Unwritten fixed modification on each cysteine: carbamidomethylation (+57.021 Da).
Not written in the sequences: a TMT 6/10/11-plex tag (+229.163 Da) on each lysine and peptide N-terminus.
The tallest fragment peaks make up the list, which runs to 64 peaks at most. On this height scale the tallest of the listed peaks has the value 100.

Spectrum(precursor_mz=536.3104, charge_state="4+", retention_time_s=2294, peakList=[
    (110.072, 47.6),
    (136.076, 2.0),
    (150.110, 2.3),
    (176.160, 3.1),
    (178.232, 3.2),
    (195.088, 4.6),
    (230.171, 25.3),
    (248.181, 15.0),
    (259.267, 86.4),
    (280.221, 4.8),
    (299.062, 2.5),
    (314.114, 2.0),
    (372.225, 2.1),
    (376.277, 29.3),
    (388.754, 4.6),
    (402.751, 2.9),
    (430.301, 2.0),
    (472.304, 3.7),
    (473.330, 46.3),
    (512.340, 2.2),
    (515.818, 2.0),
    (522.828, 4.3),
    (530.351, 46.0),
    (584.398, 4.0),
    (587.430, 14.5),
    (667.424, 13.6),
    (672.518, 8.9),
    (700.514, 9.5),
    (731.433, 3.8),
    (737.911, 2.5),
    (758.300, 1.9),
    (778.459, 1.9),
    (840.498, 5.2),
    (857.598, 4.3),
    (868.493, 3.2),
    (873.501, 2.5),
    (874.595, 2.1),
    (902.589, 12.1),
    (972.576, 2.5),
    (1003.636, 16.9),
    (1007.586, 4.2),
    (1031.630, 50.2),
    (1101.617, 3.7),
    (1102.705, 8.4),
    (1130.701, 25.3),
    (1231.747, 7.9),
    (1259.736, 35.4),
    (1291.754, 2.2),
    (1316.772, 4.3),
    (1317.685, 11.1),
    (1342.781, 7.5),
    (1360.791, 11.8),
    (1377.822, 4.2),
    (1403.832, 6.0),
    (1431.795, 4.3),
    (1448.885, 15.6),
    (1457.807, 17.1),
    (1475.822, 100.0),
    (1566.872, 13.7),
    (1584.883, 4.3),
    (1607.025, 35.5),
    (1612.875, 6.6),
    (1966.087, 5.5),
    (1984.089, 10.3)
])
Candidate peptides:
* KIW[+15.9949]EVETDHGPK | 90%
PTMs: oxidation on W3; Elemental formula: C89[13C]12H159N20[15N]3O27; Precursor mass error: +1.7 ppm; From protein: Spore coat protein S (cotS, P46914); Neutral mass: 2141.212 Da; Order not shown by the fragments: none
Labelled peaks:
1475.822	b8
1031.630	b4
110.072	imm. H
473.330	y2
530.351	y3
1259.736	b6
376.277	y1
230.171	tag ion
1130.701	b5
1457.807	b8-H2O
1003.636	a4
587.430	b1
902.589	b3
1360.791	b7
700.514	b2
672.518	a2
1102.705	a5
1231.747	a6
1342.781	b7-H2O
1612.875	b9
195.088	int(HG)
1584.883	a9
512.340	y3-H2O
874.595	a3

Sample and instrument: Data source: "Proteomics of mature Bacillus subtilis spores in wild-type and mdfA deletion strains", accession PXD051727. The material is from Bacillus subtilis PY79. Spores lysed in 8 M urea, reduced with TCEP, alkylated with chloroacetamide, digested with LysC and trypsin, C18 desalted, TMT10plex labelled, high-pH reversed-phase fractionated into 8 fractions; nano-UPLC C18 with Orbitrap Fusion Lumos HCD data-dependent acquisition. Recorded for this sample: strain: PY79; material: mature spores; extract: high pH reversed-phase peptide fraction; fraction: 5. Enzyme: trypsin.